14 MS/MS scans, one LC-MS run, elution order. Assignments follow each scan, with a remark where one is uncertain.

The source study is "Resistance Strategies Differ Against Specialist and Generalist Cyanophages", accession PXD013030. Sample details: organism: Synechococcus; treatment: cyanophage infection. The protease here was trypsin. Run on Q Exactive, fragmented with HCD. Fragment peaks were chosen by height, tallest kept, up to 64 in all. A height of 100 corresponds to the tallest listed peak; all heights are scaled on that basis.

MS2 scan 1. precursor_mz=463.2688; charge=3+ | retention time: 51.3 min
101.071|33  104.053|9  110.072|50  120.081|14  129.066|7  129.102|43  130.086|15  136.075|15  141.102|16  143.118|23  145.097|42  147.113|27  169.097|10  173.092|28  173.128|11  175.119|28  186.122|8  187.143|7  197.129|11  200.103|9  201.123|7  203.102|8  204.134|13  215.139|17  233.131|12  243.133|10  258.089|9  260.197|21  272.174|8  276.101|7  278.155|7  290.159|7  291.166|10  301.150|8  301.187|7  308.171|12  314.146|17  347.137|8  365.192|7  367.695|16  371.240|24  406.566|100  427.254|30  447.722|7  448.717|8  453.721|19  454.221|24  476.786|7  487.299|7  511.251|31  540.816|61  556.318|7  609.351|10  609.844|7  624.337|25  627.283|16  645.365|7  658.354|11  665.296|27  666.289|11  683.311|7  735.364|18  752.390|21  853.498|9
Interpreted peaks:
ion	m/z
Imm-H	110.072
a2	143.118
y1	175.119
y2	272.174
b3-H2O	290.159
b3	308.171
b4	365.192
y12+++	406.566
y8++	427.254
y9++	476.786
y11++	540.816
y12++	609.351
y8	853.498
Peptide: AVHGAVPAGTVRPR
Probability correct: 99%
Close rivals: none found
Chemical formula: C60H102N22O16
Cleavages seen: 7 of 13
Precursor neutral mass: 1386.785 Da

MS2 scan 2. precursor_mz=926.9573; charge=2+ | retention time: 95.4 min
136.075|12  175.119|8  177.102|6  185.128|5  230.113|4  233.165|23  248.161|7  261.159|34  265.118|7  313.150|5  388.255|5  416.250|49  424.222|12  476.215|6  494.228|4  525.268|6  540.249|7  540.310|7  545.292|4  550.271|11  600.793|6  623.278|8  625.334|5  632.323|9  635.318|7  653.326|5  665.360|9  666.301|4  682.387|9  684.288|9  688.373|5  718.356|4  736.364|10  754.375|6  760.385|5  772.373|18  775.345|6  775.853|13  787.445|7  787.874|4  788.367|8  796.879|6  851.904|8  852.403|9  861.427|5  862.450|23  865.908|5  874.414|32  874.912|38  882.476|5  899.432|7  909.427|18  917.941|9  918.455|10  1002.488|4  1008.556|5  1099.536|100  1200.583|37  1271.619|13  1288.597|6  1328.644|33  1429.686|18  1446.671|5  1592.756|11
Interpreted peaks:
ion	m/z
Imm-Y	136.075
int(TGA)	230.113
a2	233.165
y2	248.161
b2	261.159
int(YT)	265.118
int(TPN)	313.150
y4	416.250
b3	424.222
b4	525.268
y5	545.292
y10++	550.271
y11++	600.793
a6	625.334
y6	632.323
b6-H2O	635.318
b6	653.326
b7-H2O	736.364
b7	754.375
y7	760.385
y15-H2O++	787.874
y15-NH3++	788.367
y15++	796.879
y9	1002.488
y10	1099.536
y11	1200.583
y12	1271.619
y13	1328.644
y14	1429.686
y15	1592.756
Peptide: IFYTGATPNQQSEPATK
Probability correct: 99%
Close rivals: none found
Chemical formula: C82H125N21O28
Cleavages seen: 12 of 16
Precursor neutral mass: 1851.900 Da

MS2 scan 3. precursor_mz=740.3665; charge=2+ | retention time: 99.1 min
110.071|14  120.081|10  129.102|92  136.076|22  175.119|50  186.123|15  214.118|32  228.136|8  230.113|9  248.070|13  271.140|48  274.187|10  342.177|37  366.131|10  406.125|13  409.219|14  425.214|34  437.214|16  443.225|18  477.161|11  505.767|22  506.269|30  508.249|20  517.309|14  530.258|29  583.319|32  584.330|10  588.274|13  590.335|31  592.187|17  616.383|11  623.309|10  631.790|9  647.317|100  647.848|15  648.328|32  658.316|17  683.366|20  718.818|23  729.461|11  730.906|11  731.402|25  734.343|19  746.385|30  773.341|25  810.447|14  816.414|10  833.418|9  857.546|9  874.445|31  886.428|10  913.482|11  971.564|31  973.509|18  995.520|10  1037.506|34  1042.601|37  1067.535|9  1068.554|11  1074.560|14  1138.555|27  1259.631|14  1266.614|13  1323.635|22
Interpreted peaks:
ion	m/z
a1	129.102
Imm-Y	136.076
y1	175.119
a2	186.123
b2	214.118
int(QV)	228.136
int(GAT)	230.113
b3	271.140
y2	274.187
b4	342.177
b5-H2O	425.214
b5	443.225
y5-CH4SO	583.319
b6-H2O	588.274
y5	647.317
b7	734.343
y6	746.385
y7-CH4SO	810.447
b8	833.418
y7	874.445
y8-CH4SO	973.509
y8	1037.506
y9-CH4SO	1074.560
y9	1138.555
y12-CH4SO	1259.631
y11	1266.614
y12	1323.635
Peptide: (cam)-VGGATYQVPM(ox)EVR
Probability correct: 85%
Close rivals: none found
Chemical formula: C63H102N18O21S
Cleavages seen: 10 of 12
Precursor neutral mass: 1478.718 Da

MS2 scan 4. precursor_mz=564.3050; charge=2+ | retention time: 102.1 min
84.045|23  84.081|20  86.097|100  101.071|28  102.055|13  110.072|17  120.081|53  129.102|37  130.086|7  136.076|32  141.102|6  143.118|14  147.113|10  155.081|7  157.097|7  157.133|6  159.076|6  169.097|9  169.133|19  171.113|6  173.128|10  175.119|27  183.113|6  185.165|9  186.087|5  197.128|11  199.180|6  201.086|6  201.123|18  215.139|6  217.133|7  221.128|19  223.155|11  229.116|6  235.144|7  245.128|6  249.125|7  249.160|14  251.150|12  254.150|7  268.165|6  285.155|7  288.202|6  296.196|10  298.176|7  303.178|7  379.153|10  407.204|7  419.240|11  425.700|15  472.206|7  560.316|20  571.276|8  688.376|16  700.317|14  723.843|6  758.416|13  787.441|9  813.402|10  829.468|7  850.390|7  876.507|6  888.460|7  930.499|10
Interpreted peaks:
ion	m/z
Imm-E-H2O	84.045
Imm-L/I	86.097
Imm-E	102.055
Imm-H	110.072
a2	173.128
y1	175.119
b2-H2O	183.113
b2	201.123
b3-H2O	296.196
y6++	407.204
y3	472.206
y4	571.276
y5	700.317
y6	813.402
Peptide: LSILEVHC(cam)R with an M+1 precursor
Probability correct: 99%
Close rivals: none found
Chemical formula: C48H83N15O14S
Cleavages seen: 6 of 8
Precursor neutral mass: 1126.595 Da (M+1 peak)

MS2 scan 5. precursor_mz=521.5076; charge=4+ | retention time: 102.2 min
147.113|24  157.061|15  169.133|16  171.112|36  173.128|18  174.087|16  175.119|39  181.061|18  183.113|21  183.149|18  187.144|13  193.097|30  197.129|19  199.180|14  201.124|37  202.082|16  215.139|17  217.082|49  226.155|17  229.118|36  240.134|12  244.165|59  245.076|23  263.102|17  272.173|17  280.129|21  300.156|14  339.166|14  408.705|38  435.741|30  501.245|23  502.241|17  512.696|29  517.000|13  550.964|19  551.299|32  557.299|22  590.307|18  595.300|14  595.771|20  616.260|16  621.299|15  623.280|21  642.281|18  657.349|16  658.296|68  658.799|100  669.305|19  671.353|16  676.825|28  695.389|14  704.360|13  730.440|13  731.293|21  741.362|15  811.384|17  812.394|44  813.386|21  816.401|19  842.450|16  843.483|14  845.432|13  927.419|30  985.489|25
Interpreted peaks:
ion	m/z
y1	147.113
a2	174.087
b2	202.082
y2-H2O	226.155
y2	244.165
prec-NH3++++	517.000
y15+++	550.964
y15+++ 13C	551.299
y7	695.389
y8	842.450
Peptide: NSDDPEKAHVFFSAHGVPK with an M+1 precursor
Probability correct: 70%
Close rivals: none found
Precursor neutral mass: 2082.001 Da (M+1 peak)

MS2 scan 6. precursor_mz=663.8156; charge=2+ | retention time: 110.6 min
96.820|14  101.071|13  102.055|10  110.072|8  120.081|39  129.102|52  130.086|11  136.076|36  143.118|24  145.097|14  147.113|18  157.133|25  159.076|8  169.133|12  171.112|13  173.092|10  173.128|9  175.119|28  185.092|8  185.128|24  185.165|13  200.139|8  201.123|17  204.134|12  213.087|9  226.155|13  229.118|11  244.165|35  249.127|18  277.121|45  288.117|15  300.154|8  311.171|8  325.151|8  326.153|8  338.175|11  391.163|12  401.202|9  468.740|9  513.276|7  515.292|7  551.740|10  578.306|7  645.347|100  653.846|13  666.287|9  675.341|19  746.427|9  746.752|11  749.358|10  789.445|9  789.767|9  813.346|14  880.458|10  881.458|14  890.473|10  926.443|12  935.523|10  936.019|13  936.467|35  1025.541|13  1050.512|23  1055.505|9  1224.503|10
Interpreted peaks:
ion	m/z
Imm-E	102.055
Imm-F	120.081
y1-H2O	129.102
y1-NH3	130.086
y1	147.113
a2	249.127
b2	277.121
int(PTT)	300.154
b3	391.163
y8++	468.740
y8	936.467
y9	1050.512
Peptide: LM(diox)NPTTDVFEK
Probability correct: 40%
Close rivals: none found
Precursor neutral mass: 1325.617 Da

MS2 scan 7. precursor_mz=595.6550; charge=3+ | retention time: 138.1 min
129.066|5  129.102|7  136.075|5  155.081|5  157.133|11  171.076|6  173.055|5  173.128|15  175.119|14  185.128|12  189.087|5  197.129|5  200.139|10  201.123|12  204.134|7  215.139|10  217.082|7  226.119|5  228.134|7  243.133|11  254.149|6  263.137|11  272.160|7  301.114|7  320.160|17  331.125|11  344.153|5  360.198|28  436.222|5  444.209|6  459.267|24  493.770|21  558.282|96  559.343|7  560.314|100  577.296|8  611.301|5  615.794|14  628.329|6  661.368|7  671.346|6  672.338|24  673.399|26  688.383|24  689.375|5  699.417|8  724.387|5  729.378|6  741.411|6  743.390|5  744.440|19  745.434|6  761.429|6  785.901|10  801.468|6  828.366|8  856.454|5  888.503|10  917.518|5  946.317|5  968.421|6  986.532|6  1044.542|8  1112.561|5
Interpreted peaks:
ion	m/z
a2	157.133
y1	175.119
b2	185.128
b3-H2O	254.149
b3	272.160
int(N(deam)GQ)	301.114
y3	360.198
int(SIEN)	444.209
y4	459.267
y5	560.314
b6-NH3	611.301
b6	628.329
y6	673.399
b7-NH3	724.387
b7	741.411
y7	744.440
y10	1044.542
b11	1112.561
Peptide: LASIENIN(deam)GQAITVANR
Probability correct: 90%
Close rivals: LASIENINGQ(deam)AITVANR 5%
These differ only in where the modification sits.
Chemical formula: C75H129N23O27
Cleavages seen: 10 of 16
Precursor neutral mass: 1783.943 Da

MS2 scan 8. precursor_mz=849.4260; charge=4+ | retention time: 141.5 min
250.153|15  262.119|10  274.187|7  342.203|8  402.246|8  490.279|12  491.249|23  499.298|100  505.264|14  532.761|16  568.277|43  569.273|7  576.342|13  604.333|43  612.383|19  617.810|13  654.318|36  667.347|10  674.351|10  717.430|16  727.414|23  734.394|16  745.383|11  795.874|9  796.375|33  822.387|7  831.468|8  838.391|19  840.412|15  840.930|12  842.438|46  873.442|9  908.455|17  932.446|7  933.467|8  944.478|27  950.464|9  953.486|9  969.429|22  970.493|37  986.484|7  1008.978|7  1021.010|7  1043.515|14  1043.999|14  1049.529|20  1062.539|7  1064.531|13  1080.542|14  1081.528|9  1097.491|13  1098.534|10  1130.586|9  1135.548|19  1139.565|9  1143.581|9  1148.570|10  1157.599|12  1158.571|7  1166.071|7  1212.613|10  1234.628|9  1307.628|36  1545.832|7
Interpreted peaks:
ion	m/z
y5++	250.153
y2	274.187
y4	402.246
y5	499.298
b10++	532.761
b11++	568.277
y6	612.383
b12++	617.810
b13++	667.347
y7	727.414
b7	734.394
y8	842.438
b9-H2O	932.446
b9	950.464
y9	970.493
b19++	1021.010
b20++	1049.529
b10	1064.531
y20++	1080.542
y10-NH3	1081.528
y10	1098.534
b11	1135.548
b22-H2O++	1139.565
b22++	1148.570
b23++	1212.613
b12	1234.628
b15	1545.832
Peptide: ALHAQNVSENAVVLVHPTC(cam)GPTQQDDIPGAVR with an M+1 precursor
Probability correct: 85%
Close rivals: none found
Chemical formula: C144H233N45O48S
Cleavages seen: 17 of 31
Precursor neutral mass: 3393.675 Da (M+1 peak)

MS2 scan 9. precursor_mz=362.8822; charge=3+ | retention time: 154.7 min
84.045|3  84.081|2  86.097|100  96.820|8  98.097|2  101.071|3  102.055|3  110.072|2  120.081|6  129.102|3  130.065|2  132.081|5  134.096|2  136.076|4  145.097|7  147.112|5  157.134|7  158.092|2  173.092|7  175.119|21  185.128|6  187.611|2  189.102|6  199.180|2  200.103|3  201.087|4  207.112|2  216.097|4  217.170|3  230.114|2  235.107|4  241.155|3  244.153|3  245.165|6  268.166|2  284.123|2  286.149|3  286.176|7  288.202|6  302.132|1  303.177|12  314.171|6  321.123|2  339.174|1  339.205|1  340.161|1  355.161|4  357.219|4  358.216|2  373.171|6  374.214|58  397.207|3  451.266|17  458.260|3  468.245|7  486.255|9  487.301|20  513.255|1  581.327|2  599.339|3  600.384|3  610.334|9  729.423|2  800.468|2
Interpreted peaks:
ion	m/z
Imm-E-H2O	84.045
Imm-L/I	86.097
Imm-Q	101.071
Imm-E	102.055
a2	145.097
int(AI-CO)	157.134
y1-NH3	158.092
b2	173.092
y1	175.119
int(AI)	185.128
y3++	187.611
int(AQ)	200.103
int(AE)	201.087
y4++	244.153
b3-H2O	268.166
y2-NH3	286.149
b3	286.176
y2	303.177
int(IAE)	314.171
b4-H2O	339.205
y3	374.214
a5	458.260
b5-H2O	468.245
b5	486.255
y4	487.301
b6-H2O	581.327
b6	599.339
y5	600.384
y6	729.423
y7	800.468
Peptide: TAIAELLAQR with an M+1 precursor
Probability correct: 99%
Close rivals: none found
Chemical formula: C47H84N14O15
Cleavages seen: 8 of 9
Precursor neutral mass: 1085.625 Da (M+1 peak)

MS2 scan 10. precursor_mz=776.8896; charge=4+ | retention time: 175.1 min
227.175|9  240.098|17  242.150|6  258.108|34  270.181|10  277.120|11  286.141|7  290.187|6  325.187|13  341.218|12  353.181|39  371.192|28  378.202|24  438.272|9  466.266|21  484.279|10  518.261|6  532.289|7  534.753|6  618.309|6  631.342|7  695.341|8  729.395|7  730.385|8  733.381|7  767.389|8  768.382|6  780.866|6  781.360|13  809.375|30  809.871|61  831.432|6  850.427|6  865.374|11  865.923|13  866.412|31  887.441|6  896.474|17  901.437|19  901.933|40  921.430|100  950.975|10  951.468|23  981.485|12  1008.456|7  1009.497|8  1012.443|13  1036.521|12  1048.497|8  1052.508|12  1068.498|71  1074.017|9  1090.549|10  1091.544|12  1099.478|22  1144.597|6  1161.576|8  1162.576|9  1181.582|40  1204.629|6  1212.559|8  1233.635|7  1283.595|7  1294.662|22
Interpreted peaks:
ion	m/z
int(ALG)	242.150
int(GLV)	270.181
int(GLVA)	341.218
int(EQL-H2O)	353.181
int(EQL)	371.192
y4	532.289
y11++	695.341
y13++	781.360
y14++	809.871
y15++	866.412
y16++	901.933
y17++	951.468
y19++	1036.521
b11	1090.549
y20-H2O++	1091.544
Peptide: ALTTGVQYAQGLVALGGDDEQLEKDN(deam)NKR
Probability correct: 45%
Close rivals: ALTTGVQYAQGLVALGGDDEQLEKDNN(deam)KR 40%
These differ only in where the modification sits.
Precursor neutral mass: 3103.529 Da

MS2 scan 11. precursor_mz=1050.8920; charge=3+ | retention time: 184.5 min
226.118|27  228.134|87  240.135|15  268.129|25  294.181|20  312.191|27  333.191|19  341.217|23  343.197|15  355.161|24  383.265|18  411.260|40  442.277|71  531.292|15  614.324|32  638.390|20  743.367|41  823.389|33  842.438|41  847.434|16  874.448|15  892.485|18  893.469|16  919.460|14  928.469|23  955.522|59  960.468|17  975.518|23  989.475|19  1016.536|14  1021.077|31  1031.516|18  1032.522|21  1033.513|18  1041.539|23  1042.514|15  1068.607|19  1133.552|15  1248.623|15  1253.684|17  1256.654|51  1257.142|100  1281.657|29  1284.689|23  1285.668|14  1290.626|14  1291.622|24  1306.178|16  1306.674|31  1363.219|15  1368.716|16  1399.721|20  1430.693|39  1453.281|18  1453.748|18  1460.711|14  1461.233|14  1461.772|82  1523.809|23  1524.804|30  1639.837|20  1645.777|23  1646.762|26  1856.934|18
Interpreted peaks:
ion	m/z
b2	228.134
int(PTL-H2O)	294.181
int(PTL)	312.191
int(LAGV)	341.217
int(PTLV)	411.260
y4	442.277
y6	614.324
b6	638.390
y7	743.367
y8	842.438
y9	955.522
b21-H2O++	1032.522
b21++	1041.539
y10	1068.607
y12	1253.684
y25++	1256.654
b12	1284.689
y26++	1306.178
y26++ 13C	1306.674
y13	1368.716
y29++	1461.772
y15	1524.804
Peptide: VQPTLVPSDHPLAGVNGVN(deam)NAILVEGDPIGR with an M+1 precursor
Probability correct: 75%
Close rivals: VQPTLVPSDHPLAGVN(deam)GVNNAILVEGDPIGR with an M+1 precursor 10%
Precursor neutral mass: 3149.654 Da (M+1 peak)

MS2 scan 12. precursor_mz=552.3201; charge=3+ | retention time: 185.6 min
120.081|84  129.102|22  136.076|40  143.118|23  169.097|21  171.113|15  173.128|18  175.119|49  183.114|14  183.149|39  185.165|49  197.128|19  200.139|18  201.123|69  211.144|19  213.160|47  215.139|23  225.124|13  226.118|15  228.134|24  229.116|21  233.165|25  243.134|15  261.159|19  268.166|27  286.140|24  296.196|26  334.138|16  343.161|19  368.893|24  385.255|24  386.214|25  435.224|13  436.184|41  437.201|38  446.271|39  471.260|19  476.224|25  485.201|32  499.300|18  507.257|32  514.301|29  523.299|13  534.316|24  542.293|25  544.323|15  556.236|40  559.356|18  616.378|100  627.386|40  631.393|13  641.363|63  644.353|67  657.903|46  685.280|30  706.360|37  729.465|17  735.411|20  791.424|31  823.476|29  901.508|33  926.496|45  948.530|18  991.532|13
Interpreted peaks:
ion	m/z
y1	175.119
b2-NH3	183.114
b2	200.139
int(LGD)	286.140
int(AD(cam)V)	343.161
y4	446.271
b4	471.260
a5	514.301
b5	542.293
y5	559.356
y6	616.378
b6	641.363
y7	729.465
y9	901.508
b9	926.496
Peptide: KAD(cam)VAVLGDLGLSLAR
Probability correct: 40%
Close rivals: K(cam)ADVAVLGDLGLSLAR 15%
These differ only in where the modification sits.
Precursor neutral mass: 1653.938 Da

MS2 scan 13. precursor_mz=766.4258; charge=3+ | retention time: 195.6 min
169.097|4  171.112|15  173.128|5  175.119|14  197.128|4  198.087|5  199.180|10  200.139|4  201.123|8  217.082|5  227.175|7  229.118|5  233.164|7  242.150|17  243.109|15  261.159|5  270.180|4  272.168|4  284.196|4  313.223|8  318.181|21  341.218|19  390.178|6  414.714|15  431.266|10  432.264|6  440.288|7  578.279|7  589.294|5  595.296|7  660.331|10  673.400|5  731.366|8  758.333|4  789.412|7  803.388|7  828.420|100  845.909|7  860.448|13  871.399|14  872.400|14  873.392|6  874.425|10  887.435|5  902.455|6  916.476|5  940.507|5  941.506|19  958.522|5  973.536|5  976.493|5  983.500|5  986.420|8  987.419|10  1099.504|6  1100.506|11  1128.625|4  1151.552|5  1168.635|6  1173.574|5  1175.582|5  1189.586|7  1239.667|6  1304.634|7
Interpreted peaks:
ion	m/z
int(PA)	169.097
b2	171.112
int(VT-CO)	173.128
y1	175.119
int(LL-CO)	199.180
int(VT)	201.123
int(LL)	227.175
int(VE)	229.118
b3	242.150
int(VAV)	270.180
a4	313.223
b4	341.218
y8++	414.714
b5	440.288
y5	589.294
y6	660.331
y7	731.366
y8	828.420
b11-H2O	940.507
y9	941.506
b11	958.522
b13	1128.625
y11	1168.635
y12	1239.667
Peptide: AVAVVTTSGTAVANLLPAAVEADR with an M+1 precursor
Probability correct: 99%
Close rivals: none found
Chemical formula: C99H170N28O34
Cleavages seen: 13 of 23
Precursor neutral mass: 2296.256 Da (M+1 peak)

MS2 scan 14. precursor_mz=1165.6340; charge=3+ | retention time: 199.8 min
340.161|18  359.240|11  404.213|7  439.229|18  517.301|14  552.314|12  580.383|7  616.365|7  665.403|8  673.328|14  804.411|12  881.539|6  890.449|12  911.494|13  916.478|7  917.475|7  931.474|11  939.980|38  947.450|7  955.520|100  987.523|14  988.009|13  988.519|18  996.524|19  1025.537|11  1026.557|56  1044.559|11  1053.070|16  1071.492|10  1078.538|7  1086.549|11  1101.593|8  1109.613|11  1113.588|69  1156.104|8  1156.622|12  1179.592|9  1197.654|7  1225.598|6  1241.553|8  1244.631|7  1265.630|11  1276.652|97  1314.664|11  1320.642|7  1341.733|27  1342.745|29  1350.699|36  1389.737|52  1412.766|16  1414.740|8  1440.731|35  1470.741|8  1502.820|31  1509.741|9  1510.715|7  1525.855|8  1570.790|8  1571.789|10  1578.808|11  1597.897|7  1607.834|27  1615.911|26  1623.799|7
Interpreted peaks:
ion	m/z
int(PQN)	340.161
y3	404.213
int(PQNV)	439.229
y4	517.301
int(PQNVL)	552.314
b6	580.383
y5	616.365
b9	881.539
b17++	890.449
b18-NH3++	931.474
b18++	939.980
y8	955.520
b19-H2O++	987.523
b19-NH3++	988.009
b19-NH3++ 13C	988.519
b19++	996.524
y9	1026.557
b20-NH3++	1044.559
b20++	1053.070
b21++	1109.613
y10	1113.588
b12	1197.654
y11	1276.652
y12	1389.737
b14	1440.731
y13	1502.820
y14-H2O	1597.897
y14	1615.911
Peptide: AGLKPLTSINSDNEPQNVLLIYSAPNQVLEQK with an M+1 precursor
Probability correct: 90%
Close rivals: none found
Chemical formula: C154H253N41O51
Cleavages seen: 15 of 31
Precursor neutral mass: 3493.880 Da (M+1 peak)